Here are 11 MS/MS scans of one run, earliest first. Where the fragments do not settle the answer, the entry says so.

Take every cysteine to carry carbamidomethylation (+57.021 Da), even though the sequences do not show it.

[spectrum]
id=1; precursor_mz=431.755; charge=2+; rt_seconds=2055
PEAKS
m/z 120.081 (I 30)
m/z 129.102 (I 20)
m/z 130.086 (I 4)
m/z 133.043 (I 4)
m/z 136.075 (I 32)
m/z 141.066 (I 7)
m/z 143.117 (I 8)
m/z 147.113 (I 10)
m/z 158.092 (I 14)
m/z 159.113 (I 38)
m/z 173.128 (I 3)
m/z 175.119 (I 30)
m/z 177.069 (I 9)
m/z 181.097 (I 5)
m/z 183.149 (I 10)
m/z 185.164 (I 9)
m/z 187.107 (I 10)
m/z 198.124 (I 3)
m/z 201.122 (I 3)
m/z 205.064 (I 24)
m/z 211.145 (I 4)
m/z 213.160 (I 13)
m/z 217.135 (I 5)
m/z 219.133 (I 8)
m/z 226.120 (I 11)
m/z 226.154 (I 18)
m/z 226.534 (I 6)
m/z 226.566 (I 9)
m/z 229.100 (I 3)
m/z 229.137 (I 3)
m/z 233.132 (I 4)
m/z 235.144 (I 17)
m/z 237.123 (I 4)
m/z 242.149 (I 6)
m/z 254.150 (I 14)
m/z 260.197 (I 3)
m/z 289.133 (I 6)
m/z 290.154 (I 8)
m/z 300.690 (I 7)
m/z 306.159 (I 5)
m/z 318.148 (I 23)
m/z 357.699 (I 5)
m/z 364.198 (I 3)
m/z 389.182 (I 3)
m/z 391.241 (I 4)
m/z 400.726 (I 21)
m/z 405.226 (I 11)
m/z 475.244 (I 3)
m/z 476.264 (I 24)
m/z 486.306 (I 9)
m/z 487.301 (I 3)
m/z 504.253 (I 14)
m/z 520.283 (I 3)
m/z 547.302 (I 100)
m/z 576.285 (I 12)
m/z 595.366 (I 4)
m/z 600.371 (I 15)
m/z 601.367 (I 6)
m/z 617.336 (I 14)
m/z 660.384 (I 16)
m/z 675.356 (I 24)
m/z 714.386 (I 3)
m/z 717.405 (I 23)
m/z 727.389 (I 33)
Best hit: no peptide assigned

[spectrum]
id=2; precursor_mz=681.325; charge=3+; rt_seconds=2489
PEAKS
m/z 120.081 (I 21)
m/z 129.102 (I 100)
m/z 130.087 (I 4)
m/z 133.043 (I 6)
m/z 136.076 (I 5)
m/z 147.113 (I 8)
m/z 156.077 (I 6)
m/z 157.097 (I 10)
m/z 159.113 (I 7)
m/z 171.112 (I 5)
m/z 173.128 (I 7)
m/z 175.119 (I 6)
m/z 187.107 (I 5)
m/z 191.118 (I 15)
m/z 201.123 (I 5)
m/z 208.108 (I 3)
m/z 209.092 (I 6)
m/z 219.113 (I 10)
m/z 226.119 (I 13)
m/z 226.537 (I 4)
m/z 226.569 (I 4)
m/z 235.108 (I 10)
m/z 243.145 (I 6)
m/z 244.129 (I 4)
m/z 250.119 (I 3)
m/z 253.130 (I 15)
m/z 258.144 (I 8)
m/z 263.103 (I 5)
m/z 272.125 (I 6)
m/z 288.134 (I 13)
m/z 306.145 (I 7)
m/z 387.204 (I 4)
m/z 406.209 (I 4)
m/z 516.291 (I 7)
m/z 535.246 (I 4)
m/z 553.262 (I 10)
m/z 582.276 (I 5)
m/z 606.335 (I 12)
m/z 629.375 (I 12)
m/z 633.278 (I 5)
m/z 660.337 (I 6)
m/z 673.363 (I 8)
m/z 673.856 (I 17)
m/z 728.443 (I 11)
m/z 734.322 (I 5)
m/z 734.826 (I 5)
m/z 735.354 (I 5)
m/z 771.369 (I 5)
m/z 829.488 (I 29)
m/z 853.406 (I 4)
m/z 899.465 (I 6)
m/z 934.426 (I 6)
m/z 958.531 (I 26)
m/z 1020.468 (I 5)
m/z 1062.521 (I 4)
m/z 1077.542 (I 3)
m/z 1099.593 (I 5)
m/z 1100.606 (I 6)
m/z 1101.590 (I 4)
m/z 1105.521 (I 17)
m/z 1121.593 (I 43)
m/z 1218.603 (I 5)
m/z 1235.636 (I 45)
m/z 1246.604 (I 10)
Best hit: AFSVAVTTCPNCGAPKQPH [90%]
Elemental formula: C87H136N26O27S2
Calculated monoisotopic mass: 2040.9510 Da
Bonds covered: 8 of 18
Protein match: Large ribosomal subunit protein bL32 (rpmF, H9UCB4)
Location: 23-41
Peak labels:
m/z 120.081: immonium F
m/z 133.043: immonium C(cam)
m/z 156.077: y1
m/z 191.118: a2
m/z 219.113: b2
m/z 226.119: internal GAP
m/z 253.130: y2
m/z 258.144: internal SVA
m/z 288.134: b3-H2O
m/z 306.145: b3
m/z 387.204: b4-H2O
m/z 553.262: y10 2+
m/z 606.335: y5
m/z 633.278: y11 2+
m/z 734.322: y13 2+
m/z 734.826: y13 2+ M+1
m/z 1105.521: y10

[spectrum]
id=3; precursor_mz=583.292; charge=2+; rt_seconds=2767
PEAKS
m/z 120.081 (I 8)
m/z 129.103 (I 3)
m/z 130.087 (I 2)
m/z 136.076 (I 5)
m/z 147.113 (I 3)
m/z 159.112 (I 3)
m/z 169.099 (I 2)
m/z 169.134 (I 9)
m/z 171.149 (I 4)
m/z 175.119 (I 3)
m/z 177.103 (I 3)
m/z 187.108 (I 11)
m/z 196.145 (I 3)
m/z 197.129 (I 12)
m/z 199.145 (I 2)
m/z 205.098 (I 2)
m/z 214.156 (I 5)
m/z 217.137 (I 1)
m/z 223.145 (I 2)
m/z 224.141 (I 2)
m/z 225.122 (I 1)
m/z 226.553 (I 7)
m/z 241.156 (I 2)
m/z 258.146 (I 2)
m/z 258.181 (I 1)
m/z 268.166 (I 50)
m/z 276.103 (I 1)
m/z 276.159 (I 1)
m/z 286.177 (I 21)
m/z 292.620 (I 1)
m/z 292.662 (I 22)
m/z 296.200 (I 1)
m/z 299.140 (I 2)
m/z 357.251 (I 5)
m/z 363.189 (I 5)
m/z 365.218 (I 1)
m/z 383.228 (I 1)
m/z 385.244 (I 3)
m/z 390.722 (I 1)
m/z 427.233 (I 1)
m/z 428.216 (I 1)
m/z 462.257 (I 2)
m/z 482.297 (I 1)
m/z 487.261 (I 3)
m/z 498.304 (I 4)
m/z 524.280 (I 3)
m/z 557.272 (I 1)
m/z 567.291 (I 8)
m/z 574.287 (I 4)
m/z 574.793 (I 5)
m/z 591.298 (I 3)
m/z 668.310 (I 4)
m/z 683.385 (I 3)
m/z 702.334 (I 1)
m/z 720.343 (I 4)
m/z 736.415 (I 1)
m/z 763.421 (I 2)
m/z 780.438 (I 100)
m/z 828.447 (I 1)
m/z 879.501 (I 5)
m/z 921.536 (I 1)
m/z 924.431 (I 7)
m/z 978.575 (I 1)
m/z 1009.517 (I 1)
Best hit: QLGFEEVSEK [90%]
Elemental formula: C51H80N12O19
Calculated monoisotopic mass: 1164.5663 Da
Bonds covered: 7 of 9
Protein match: Large ribosomal subunit protein uL3 (rplC, H9UD97)
Location: 49-58
Peak labels:
m/z 120.081: immonium F
m/z 129.103: y1-H2O
m/z 130.087: y1-NH3
m/z 147.113: y1
m/z 214.156: a2
m/z 224.141: b2-H2O
m/z 225.122: b2-NH3
m/z 258.146: y2-H2O
m/z 276.159: y2
m/z 363.189: y3
m/z 462.257: y4
m/z 557.272: b5-H2O
m/z 574.287: precursor-H2O 2+
m/z 574.793: precursor-H2O 2+ M+1
m/z 591.298: y5
m/z 702.334: y6-H2O
m/z 720.343: y6
m/z 924.431: y8

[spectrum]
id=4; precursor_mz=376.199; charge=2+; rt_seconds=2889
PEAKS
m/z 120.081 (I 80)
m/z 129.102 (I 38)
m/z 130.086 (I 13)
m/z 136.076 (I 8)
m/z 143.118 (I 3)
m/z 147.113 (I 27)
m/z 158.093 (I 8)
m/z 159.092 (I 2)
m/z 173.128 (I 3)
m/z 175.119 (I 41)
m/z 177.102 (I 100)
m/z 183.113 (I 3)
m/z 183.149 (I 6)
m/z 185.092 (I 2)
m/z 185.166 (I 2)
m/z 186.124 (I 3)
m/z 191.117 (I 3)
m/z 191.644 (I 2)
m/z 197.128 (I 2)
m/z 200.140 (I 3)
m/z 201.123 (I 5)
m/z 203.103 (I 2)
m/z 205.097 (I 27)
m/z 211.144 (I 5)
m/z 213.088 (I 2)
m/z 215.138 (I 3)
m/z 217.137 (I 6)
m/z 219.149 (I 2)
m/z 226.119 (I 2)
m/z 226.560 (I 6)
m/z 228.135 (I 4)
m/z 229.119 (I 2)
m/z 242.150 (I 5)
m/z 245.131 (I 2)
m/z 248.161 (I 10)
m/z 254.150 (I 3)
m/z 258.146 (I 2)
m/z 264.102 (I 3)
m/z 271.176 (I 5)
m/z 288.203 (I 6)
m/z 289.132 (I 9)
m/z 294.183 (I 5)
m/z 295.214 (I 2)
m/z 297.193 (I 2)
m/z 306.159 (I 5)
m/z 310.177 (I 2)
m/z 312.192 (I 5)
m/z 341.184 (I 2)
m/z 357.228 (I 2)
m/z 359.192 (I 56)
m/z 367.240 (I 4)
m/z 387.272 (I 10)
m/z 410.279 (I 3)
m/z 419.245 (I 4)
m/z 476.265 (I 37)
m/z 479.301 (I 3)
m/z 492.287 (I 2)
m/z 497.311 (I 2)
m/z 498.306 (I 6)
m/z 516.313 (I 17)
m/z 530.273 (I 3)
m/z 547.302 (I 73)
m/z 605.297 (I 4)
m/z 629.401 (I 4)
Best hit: GFAGLMR [98%]
Elemental formula: C33H54N10O8S
Calculated monoisotopic mass: 750.3847 Da
Bonds covered: 5 of 6
Protein match: ABC-type dipeptide/oligopeptide/nickel transport system, permease component (Ferpe_1838, H9UEE6)
Location: 199-205
Peak labels:
m/z 120.081: immonium F
m/z 158.093: y1-NH3
m/z 175.119: y1
m/z 177.102: a2
m/z 205.097: b2
m/z 217.137: internal LM-CO
m/z 242.150: internal AGL
m/z 245.131: internal LM
m/z 289.132: y2-NH3
m/z 306.159: y2
m/z 419.245: y3
m/z 476.265: y4
m/z 530.273: y5-NH3
m/z 547.302: y5

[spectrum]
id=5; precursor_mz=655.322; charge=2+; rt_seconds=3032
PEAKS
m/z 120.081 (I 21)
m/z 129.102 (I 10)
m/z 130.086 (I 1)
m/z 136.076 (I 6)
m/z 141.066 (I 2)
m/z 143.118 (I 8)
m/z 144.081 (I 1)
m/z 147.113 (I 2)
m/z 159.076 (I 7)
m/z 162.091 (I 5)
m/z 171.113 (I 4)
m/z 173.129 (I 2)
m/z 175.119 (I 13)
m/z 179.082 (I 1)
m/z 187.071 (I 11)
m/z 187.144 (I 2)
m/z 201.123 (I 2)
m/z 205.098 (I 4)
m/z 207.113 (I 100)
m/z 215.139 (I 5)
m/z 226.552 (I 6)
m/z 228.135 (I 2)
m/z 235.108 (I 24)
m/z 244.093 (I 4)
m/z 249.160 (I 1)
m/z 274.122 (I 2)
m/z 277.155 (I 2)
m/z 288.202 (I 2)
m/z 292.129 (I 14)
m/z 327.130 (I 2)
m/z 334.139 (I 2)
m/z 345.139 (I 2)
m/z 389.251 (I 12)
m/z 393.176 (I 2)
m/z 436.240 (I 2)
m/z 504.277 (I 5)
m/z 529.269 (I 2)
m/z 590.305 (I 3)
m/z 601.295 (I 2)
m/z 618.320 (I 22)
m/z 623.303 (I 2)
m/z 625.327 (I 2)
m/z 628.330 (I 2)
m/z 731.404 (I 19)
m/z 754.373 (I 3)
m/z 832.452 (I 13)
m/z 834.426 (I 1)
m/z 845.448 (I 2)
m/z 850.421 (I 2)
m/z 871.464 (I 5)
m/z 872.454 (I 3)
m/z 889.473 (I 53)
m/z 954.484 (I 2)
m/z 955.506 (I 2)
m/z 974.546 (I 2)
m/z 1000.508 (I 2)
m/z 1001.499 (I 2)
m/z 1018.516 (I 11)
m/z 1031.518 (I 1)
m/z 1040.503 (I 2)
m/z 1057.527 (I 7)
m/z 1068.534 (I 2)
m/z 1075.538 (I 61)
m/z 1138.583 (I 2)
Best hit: SFGEGTINDTIR [99%]
Elemental formula: C55H88N16O21
Calculated monoisotopic mass: 1308.6310 Da
Bonds covered: 10 of 11
Protein match: RND superfamily exporter (Ferpe_1943, H9UEP9)
Location: 119-130
Peak labels:
m/z 120.081: immonium F
m/z 141.066: internal GT-H2O
m/z 159.076: internal GT
m/z 175.119: y1
m/z 187.071: internal GE
m/z 187.144: internal TI-CO
m/z 205.098: internal FG
m/z 207.113: a2
m/z 215.139: internal TI
m/z 228.135: internal IN
m/z 235.108: b2
m/z 244.093: internal GEG
m/z 274.122: b3-H2O
m/z 288.202: y2
m/z 292.129: b3
m/z 334.139: internal FGE
m/z 345.139: internal GEGT
m/z 389.251: y3
m/z 436.240: y8-H2O 2+
m/z 504.277: y4
m/z 529.269: y10-H2O 2+
m/z 601.295: y5-NH3
m/z 618.320: y5
m/z 731.404: y6
m/z 832.452: y7
m/z 871.464: y8-H2O
m/z 872.454: y8-NH3
m/z 889.473: y8
m/z 1000.508: y9-H2O
m/z 1001.499: y9-NH3
m/z 1018.516: y9
m/z 1057.527: y10-H2O
m/z 1075.538: y10

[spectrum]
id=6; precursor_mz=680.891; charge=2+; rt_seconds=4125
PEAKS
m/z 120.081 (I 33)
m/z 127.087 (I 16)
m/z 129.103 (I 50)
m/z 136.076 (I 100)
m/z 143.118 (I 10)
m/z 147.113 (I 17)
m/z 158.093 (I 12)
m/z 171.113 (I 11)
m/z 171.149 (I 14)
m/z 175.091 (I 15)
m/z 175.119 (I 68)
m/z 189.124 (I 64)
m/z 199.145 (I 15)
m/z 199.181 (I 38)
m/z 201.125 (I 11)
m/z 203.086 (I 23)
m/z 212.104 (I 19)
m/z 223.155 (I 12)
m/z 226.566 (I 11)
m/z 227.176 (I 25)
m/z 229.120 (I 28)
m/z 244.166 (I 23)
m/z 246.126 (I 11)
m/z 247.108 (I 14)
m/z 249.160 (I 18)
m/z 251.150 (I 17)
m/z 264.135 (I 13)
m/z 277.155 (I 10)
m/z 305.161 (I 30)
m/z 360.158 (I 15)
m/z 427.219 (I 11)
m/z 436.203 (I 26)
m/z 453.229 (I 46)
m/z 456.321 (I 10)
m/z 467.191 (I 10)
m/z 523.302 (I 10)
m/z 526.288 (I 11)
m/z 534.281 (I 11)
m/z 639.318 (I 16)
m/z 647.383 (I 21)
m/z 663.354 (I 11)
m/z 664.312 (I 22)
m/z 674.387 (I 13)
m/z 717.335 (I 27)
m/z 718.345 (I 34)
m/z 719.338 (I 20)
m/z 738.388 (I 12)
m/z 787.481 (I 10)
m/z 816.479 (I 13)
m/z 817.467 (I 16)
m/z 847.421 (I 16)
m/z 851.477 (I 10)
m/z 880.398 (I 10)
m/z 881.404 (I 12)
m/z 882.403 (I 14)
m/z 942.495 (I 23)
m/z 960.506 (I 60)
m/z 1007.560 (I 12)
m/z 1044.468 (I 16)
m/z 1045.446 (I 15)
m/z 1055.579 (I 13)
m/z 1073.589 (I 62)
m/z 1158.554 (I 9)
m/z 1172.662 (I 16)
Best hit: ILEKYPDTLVVA [75%]
Peak labels:
m/z 136.076: immonium Y
m/z 171.113: y2-H2O
m/z 189.124: y2
m/z 199.181: a2
m/z 227.176: b2
m/z 427.219: internal PDTL
m/z 526.288: internal PDTLV
m/z 647.383: b5
m/z 942.495: b8-H2O
m/z 960.506: b8
m/z 1055.579: b9-H2O
m/z 1073.589: b9
m/z 1172.662: b10

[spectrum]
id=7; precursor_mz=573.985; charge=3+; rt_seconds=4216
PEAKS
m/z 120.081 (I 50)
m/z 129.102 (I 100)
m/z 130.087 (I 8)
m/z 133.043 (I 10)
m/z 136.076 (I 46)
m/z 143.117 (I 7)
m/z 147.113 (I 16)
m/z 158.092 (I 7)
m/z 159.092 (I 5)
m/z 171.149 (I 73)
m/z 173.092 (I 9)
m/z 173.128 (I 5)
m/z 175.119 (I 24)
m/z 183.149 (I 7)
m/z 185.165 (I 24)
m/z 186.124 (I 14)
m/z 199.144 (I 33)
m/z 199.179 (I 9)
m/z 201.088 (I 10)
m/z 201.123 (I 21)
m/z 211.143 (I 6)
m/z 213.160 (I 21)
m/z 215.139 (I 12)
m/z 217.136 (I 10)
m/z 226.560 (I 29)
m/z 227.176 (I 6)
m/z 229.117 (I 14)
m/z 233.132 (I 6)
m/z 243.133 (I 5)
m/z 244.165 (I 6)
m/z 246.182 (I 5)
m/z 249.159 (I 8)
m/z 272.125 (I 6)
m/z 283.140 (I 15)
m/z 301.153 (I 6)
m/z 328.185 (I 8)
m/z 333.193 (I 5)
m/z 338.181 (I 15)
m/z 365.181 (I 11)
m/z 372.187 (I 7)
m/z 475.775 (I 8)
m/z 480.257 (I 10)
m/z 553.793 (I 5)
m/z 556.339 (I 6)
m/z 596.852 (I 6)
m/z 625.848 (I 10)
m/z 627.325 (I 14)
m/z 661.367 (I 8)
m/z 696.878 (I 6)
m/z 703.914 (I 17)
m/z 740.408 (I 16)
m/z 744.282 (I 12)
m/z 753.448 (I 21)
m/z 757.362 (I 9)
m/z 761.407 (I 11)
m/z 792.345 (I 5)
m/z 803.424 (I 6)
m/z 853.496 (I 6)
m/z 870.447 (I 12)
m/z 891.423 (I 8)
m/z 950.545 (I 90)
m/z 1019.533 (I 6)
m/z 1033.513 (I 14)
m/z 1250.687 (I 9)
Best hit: VVEAAN(+0.98)GKPILFFSAR [98%]
Elemental formula: C80H126N20O22
Calculated monoisotopic mass: 1718.9356 Da
Bonds covered: 10 of 15
Protein match: nicotinate phosphoribosyltransferase (Ferpe_1087, H9UCE9)
Location: 187-202
Peak labels:
m/z 120.081: immonium F
m/z 158.092: y1-NH3
m/z 171.149: a2
m/z 175.119: y1
m/z 199.144: b2
m/z 272.125: internal EAA
m/z 328.185: b3
m/z 372.187: internal AN(+0.98)GK
m/z 475.775: y8 2+
m/z 480.257: y4
m/z 625.848: y11 2+
m/z 627.325: y5
m/z 661.367: y12 2+
m/z 696.878: y13 2+
m/z 740.408: y6
m/z 761.407: y14 2+
m/z 853.496: y7
m/z 950.545: y8
m/z 1250.687: y11

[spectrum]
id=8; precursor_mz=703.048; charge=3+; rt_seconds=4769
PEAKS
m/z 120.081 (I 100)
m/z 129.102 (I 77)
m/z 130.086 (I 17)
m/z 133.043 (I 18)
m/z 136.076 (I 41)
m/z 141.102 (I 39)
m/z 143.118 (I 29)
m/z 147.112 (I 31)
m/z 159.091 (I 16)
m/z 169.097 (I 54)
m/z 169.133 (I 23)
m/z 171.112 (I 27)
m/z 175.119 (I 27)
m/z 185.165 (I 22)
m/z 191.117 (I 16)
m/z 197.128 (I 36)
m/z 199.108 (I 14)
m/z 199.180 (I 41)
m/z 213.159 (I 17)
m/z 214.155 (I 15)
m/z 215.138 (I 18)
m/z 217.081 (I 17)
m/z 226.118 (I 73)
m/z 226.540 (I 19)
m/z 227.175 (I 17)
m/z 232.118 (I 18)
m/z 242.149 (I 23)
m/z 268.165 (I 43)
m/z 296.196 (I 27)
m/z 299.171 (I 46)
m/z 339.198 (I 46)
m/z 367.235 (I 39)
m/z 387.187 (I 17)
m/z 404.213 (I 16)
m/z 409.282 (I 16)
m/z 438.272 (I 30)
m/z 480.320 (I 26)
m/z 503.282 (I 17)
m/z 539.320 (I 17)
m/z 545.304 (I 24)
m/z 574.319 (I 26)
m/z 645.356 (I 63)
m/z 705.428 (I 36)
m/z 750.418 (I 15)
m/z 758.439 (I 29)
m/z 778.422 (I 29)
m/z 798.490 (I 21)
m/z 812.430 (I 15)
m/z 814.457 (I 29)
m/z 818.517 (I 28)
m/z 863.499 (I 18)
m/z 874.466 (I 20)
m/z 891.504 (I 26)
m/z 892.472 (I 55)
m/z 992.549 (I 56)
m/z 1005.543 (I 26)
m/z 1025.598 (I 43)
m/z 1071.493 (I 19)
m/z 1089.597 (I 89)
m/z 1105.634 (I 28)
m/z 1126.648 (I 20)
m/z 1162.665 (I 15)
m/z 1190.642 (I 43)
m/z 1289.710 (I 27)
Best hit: KIYDTLGTLSEQIAAVQEK [90%]
Elemental formula: C93H155N23O32
Calculated monoisotopic mass: 2106.1208 Da
Bonds covered: 7 of 18
Protein match: Uncharacterized protein (Ferpe_1916, H9UEM2)
Location: 147-165
Peak labels:
m/z 129.102: y1-H2O
m/z 130.086: y1-NH3
m/z 136.076: immonium Y
m/z 147.112: y1
m/z 387.187: y3-NH3
m/z 404.213: y3
m/z 503.282: y4
m/z 574.319: y5
m/z 645.356: y6
m/z 758.439: y7
m/z 874.466: b8-H2O
m/z 892.472: b8

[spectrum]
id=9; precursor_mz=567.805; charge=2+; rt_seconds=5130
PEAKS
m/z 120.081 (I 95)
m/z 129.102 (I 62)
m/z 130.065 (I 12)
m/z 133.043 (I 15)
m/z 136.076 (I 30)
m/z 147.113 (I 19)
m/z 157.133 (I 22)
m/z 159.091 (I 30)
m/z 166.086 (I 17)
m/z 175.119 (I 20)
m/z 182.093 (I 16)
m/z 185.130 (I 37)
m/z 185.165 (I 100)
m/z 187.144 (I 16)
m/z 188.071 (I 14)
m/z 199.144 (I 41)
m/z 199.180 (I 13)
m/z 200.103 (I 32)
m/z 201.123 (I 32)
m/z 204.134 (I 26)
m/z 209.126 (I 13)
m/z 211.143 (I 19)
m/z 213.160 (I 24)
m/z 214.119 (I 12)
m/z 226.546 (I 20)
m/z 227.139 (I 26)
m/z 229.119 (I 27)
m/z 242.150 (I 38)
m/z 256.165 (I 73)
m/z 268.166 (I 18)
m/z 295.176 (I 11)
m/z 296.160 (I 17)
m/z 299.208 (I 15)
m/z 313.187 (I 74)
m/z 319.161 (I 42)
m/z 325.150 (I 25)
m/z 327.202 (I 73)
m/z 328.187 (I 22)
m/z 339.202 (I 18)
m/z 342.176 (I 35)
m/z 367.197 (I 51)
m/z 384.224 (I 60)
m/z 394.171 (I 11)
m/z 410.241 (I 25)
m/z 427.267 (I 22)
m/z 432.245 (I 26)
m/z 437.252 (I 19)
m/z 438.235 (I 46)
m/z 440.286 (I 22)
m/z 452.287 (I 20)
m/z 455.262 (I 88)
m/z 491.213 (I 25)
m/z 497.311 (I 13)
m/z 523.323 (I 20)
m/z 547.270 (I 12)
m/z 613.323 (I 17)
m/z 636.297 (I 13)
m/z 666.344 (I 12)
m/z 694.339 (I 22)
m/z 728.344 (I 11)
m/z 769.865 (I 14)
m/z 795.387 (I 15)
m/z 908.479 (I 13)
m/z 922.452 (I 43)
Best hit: VIDIFDIN(+0.98)GK [99%]
Elemental formula: C52H83N11O17
Calculated monoisotopic mass: 1133.5968 Da
Bonds covered: 8 of 9
Protein match: Phenylalanine--tRNA ligase beta subunit (pheT, H9UCZ5)
Location: 513-522
Peak labels:
m/z 120.081: immonium F
m/z 129.102: y1-H2O
m/z 147.113: y1
m/z 185.165: a2
m/z 204.134: y2
m/z 213.160: b2
m/z 319.161: y3
m/z 328.187: b3
m/z 432.245: y4
m/z 491.213: internal DIFD
m/z 547.270: y5
m/z 694.339: y6
m/z 922.452: y8

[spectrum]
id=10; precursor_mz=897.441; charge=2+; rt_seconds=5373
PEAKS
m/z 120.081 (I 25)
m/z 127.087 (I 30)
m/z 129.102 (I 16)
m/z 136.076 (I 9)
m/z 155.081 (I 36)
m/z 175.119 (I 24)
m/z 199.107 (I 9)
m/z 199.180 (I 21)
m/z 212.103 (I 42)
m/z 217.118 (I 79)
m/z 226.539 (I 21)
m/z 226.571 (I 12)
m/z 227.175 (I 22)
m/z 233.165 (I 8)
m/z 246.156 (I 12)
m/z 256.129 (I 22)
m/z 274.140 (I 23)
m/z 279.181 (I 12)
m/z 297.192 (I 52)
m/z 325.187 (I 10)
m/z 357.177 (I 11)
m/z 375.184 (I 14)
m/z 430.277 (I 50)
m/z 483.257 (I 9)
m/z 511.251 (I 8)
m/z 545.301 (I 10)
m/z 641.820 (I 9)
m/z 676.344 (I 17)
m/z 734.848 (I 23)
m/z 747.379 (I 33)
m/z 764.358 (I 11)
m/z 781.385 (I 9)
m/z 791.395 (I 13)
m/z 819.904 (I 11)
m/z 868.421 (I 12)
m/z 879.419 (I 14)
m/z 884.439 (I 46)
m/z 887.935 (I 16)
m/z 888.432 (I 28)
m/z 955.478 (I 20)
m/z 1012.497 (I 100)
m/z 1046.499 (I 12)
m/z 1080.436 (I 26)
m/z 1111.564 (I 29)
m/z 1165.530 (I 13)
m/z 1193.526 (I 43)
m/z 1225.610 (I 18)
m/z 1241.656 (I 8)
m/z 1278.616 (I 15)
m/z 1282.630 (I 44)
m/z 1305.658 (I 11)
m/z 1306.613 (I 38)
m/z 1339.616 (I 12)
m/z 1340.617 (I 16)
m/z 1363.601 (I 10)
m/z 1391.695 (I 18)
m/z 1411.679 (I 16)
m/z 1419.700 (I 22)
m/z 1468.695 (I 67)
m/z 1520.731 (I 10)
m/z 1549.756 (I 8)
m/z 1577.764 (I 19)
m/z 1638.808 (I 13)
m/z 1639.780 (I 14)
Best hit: DFCDRDTGLIIITGPT [90%]
Elemental formula: C77H124N20O27S
Calculated monoisotopic mass: 1792.8666 Da
Bonds covered: 6 of 15
Protein match: Pilus retraction protein PilT (Ferpe_0773, H9UBJ7)
Location: 116-131
Peak labels:
m/z 120.081: immonium F
m/z 199.107: y2-H2O
m/z 217.118: y2
m/z 256.129: y3-H2O
m/z 274.140: y3
m/z 357.177: y4-H2O
m/z 375.184: y4
m/z 888.432: precursor-H2O 2+
m/z 1080.436: b9
m/z 1165.530: a10
m/z 1193.526: b10
m/z 1278.616: a11
m/z 1306.613: b11
m/z 1391.695: a12
m/z 1419.700: b12
m/z 1520.731: b13
m/z 1577.764: b14

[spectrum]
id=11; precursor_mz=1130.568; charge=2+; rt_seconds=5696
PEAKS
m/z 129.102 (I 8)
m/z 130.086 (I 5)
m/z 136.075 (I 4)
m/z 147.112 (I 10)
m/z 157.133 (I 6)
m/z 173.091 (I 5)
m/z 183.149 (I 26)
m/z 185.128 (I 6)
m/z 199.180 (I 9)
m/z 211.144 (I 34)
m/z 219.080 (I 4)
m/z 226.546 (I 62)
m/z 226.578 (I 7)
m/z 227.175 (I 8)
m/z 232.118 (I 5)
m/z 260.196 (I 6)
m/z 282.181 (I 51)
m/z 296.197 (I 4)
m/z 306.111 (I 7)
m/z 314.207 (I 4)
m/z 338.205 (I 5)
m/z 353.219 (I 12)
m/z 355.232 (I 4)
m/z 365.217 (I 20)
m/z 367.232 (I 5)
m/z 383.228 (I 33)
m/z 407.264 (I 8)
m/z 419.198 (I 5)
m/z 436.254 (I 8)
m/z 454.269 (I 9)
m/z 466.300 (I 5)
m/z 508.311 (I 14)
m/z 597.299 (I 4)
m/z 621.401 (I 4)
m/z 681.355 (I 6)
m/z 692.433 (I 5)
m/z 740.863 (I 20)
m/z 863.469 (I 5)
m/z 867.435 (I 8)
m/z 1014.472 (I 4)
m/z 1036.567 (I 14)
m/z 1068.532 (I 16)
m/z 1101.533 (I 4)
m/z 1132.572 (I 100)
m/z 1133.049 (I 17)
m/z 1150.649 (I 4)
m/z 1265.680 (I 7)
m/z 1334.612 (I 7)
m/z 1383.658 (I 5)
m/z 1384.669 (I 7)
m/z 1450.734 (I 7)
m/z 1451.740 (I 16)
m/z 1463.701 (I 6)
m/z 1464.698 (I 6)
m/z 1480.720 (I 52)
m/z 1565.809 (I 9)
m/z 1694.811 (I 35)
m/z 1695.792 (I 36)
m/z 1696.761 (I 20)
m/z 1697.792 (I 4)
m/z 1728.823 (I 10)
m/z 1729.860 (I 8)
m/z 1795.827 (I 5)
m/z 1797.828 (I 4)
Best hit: LLSAM(+15.99)YNGEDISQEAITFLK picked at isotope +1 [75%]; or LLSAM(+15.99)YN(+0.98)GEDISQEAITFLK [15%]
Protein match: Uncharacterized protein (Ferpe_0597, H9UB34)
Location: 137-156
Peak labels under the best match:
m/z 129.102: y1-H2O
m/z 130.086: y1-NH3
m/z 136.075: immonium Y
m/z 147.112: y1
m/z 199.180: a2
m/z 227.175: b2
m/z 260.196: y2
m/z 296.197: b3-H2O
m/z 314.207: b3
m/z 367.232: b4-H2O
m/z 407.264: y3
m/z 508.311: y4
m/z 621.401: y5
m/z 692.433: y6
m/z 1036.567: y9
m/z 1450.734: y13
m/z 1451.740: y13 M+1

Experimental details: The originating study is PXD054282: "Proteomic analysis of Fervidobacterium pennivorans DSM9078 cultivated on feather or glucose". Source organism: Fervidobacterium pennivorans DSM 9078. Experimental condition: strain: DSM 9078; genome: CP003260. The peptides come from proteins digested with trypsin. The spectra were recorded on Orbitrap Exploris 480.